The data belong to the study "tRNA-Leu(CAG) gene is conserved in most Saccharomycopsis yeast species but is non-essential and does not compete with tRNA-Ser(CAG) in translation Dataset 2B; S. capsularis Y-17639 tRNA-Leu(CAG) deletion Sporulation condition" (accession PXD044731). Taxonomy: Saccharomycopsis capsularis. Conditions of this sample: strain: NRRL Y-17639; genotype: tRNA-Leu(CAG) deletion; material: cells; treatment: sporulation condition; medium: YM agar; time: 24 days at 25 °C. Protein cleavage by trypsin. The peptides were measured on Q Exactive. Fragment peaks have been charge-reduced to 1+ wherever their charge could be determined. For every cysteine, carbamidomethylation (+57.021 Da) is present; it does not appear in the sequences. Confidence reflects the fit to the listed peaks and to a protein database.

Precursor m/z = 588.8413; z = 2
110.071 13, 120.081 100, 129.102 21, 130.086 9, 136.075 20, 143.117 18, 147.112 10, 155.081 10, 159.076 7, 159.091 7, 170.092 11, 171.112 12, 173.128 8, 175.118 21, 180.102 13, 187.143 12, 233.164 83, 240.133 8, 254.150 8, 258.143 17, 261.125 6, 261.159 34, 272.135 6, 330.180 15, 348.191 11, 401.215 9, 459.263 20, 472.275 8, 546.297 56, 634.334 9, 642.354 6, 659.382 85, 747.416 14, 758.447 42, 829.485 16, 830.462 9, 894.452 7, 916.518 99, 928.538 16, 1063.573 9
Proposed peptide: LFSAVLSGLNR
Confidence in the match: 99%
PTMs: none | Chemical formula: C53H89N15O15 | Calculated mass: 1175.6663 Da | Bond coverage: 8 of 10 | Protein: RNA-binding ribosome biosynthesis protein (DASC09_046810, A0AAV5QS44) | Observed mass: 1175.668 Da
Annotated peaks: {"175.118": "y1", "459.263": "y4", "546.297": "y5", "659.382": "y6", "758.447": "y7", "829.485": "y8", "916.518": "y9", "1063.573": "y10", "261.159": "b2", "348.191": "b3", "272.135": "y2-NH3", "642.354": "y6-NH3", "330.180": "b3-H2O", "401.215": "b4-H2O", "233.164": "a2", "143.117": "AV-CO internal", "159.076": "SA internal", "171.112": "AV internal", "240.133": "SAV-H2O internal", "258.143": "SAV internal", "120.081": "immonium F"}